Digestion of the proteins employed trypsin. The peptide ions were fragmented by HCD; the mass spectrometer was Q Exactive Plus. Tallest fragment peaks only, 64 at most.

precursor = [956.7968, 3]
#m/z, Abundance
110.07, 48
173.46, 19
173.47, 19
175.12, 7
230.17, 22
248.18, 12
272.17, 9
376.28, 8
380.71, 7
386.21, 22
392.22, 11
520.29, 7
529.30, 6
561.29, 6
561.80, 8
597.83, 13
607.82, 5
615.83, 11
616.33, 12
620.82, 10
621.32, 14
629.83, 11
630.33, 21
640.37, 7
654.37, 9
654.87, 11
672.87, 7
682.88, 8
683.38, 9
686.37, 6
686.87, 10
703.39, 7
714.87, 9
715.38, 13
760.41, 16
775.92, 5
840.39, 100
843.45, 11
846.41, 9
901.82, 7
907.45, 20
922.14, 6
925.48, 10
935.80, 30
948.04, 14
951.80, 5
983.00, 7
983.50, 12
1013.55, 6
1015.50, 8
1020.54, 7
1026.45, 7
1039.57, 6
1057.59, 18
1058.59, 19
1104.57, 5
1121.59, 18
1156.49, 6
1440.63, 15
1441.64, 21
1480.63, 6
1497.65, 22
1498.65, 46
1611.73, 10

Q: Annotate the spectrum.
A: 110.07 (Imm-H), 175.12 (y1), 230.17 (whole tag), 272.17 (y2), 386.21 (y3), 620.82 (b10-H2O++), 621.32 (b10-H2O++ 13C), 629.83 (b10++), 686.37 (b11++), 686.87 (b11++ 13C), 703.39 (b5), 714.87 (b12++), 715.38 (b12++ 13C), 760.41 (b6), 840.39 (y7), 843.45 (b7-CH4SO), 907.45 (b7), 1020.54 (b8), 1026.45 (y9), 1057.59 (b9-CH4SO), 1058.59 (b9-CH4SO 13C), 1121.59 (b9), 1440.63 (y13), 1441.64 (y13 13C), 1480.63 (y14-NH3), 1497.65 (y14)

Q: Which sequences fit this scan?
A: [TMT6plex]-TGPFAGM[Oxidation]ITHLGPSTEADPNQDNPR - confident, 99%

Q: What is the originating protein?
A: Tyrosinase copper-binding domain-containing protein (CTHT_0018720, G0S2W4, Chaetomium thermophilum), residues 209 to 233.

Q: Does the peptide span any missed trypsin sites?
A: None.

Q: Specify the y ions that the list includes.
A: y1, y2, y3, y7, y9, y13 and y14.

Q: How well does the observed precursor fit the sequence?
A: The error is -0.9 ppm, given a calculated m/z of 956.7976.